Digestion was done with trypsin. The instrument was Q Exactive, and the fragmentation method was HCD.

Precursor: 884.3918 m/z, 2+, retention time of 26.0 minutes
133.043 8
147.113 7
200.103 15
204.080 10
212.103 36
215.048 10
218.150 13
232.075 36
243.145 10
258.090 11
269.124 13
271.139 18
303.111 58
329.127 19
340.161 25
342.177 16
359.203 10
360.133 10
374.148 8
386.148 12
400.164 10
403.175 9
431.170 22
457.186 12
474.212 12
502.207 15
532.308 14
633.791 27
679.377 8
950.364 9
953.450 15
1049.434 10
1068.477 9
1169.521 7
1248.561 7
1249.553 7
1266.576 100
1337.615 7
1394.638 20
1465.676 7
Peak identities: 1266.576 [y11]; 303.111 [b3]; 232.075 [b2]; 633.791 [y11++]; 431.170 [b5]; 1394.638 [y13]; 271.139 [AAGA internal]; 200.103 [AAG internal]; 953.450 [y8]; 502.207 [b6]; 532.308 [y5]; 218.150 [y2]; 474.212 [a6]; 204.080 [a2]; 360.133 [C[+57.0215]AAG internal]; 1068.477 [y9]; 403.175 [a5]; 679.377 [y6]; 133.043 [immonium C(cam)]; 374.148 [b4]; 1337.615 [y12]; 1465.676 [y14]; 1169.521 [y10]; 1249.553 [y11-NH3]; 147.113 [y1]; 1248.561 [y11-H2O]
Candidate: AC[+57.0215]AAGAPTDNC[+57.0215]FSQVAK [0.99]
Calculated monoisotopic mass: 1766.7716 Da
Intensity explained: 70%
Backbone bonds with an ion: 12 of 16
Precursor neutral mass: 1766.769 Da
Order taken from the database: A1-C2, N10-C11, S13-V15